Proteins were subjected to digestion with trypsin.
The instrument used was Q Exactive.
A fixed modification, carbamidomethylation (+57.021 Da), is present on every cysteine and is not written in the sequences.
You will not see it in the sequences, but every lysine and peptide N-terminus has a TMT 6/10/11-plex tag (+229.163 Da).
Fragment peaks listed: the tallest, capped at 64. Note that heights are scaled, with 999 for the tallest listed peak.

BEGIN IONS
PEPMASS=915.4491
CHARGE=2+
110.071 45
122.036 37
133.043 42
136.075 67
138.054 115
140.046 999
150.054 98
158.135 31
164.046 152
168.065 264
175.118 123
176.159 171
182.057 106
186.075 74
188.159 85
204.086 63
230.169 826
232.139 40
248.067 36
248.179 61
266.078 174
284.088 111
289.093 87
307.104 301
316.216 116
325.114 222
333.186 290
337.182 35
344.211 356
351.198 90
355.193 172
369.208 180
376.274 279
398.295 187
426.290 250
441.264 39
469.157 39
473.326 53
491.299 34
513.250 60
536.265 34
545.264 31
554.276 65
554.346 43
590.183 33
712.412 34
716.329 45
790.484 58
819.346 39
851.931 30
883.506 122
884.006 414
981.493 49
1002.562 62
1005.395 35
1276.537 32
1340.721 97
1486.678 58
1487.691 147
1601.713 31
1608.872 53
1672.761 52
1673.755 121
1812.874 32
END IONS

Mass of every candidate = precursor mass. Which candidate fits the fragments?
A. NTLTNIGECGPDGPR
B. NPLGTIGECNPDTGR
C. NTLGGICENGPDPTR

Chosen: B (NPLGTIGECNPDTGR).

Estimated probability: 99%
Peak identities: Imm-C(cam) 133.043, y1 175.118, tag ion 230.169, y2 232.139, a1 316.216, y3 333.186, b1 344.211, b2 441.264, y5 545.264, b3 554.346, b5 712.412, y7 819.346, y9 1005.395, y12 1276.537, y14 1486.678